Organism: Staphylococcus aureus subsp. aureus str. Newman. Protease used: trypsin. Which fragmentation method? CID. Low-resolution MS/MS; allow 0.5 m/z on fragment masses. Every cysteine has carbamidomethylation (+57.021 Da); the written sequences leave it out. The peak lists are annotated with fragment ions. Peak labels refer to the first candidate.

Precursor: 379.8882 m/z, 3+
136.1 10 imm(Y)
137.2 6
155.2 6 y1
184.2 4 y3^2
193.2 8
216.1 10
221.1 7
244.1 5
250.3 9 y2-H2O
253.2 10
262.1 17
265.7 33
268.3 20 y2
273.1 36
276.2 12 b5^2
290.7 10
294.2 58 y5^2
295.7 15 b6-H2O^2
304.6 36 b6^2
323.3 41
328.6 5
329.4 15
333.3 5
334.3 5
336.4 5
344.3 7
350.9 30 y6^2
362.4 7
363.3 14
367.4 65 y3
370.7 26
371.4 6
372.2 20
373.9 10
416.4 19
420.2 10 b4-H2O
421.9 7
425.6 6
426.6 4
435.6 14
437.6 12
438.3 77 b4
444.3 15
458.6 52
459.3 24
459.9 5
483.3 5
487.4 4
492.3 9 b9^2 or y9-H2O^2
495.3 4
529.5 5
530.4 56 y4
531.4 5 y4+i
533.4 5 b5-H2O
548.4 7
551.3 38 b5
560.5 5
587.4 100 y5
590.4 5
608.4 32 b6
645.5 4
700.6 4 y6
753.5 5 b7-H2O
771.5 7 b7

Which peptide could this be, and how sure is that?
K(+8)DGELGYVLK(+8)
Certainty: 99%

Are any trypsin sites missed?
None present.